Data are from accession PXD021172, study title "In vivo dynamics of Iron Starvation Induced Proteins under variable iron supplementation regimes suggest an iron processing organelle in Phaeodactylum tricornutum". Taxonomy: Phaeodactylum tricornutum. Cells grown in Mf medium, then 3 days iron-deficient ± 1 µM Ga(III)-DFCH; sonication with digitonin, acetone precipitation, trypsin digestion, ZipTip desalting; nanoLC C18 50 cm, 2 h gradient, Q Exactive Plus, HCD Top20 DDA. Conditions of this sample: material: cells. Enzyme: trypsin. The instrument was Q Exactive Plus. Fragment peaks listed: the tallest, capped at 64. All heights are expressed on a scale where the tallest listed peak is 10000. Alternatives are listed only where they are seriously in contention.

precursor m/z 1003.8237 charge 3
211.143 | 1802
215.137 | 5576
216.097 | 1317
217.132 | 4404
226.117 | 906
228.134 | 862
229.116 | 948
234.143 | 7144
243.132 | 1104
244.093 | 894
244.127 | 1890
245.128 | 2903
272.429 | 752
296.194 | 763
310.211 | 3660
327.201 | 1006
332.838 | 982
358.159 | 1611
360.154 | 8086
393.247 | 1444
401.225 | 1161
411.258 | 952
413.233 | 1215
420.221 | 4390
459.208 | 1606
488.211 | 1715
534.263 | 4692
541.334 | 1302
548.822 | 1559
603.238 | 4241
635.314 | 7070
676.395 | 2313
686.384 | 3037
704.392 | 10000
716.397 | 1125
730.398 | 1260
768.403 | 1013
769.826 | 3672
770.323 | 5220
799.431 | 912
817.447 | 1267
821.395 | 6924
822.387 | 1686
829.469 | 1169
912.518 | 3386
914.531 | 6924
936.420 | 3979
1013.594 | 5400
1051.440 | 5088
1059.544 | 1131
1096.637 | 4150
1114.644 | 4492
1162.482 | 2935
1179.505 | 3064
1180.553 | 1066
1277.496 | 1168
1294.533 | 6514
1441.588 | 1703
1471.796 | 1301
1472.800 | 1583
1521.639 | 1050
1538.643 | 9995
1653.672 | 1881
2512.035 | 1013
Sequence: ALIDKYPIVTIEDPFDQDDWTNWSK, probability 99%
PTMs: none | Explained intensity: 88% | Cleavages seen: 19 of 24 | Observed mass: 3008.449 Da
Peak labels: 211.143: internal-PI; 215.137: internal-TI; 216.097: internal-TN; 217.132: internal-PF-28; 229.116: internal-ID; 234.143: y(2); 243.132: internal-IE; 244.093: internal-DQ; 244.127: internal-DK; 245.128: internal-PF; 310.211: internal-PIV; 358.159: internal-IED; 360.154: internal-DPF; 401.225: b(7)(2+); 411.258: internal-PIVT; 413.233: b(4); 420.221: y(3); 459.208: internal-TIED; 488.211: internal-PFDQ; 534.263: y(4); 541.334: b(5); 548.822: b(10)-18(2+); 603.238: internal-PFDQD; 635.314: y(5); 676.395: a(6); 686.384: b(6)-18; 704.392: b(6); 769.826: y(12)(2+); 770.323: y(12)(2+)+i; 821.395: y(6); 914.531: b(8); 936.420: y(7); 1013.594: b(9); 1051.440: y(8); 1096.637: b(10)-18; 1114.644: b(10); 1162.482: y(9)-17; 1179.505: y(9); 1277.496: y(10)-17; 1294.533: y(10); 1441.588: y(11); 1471.796: b(13); 1472.800: b(13)+i; 1521.639: y(12)-17; 1538.643: y(12); 1653.672: y(13)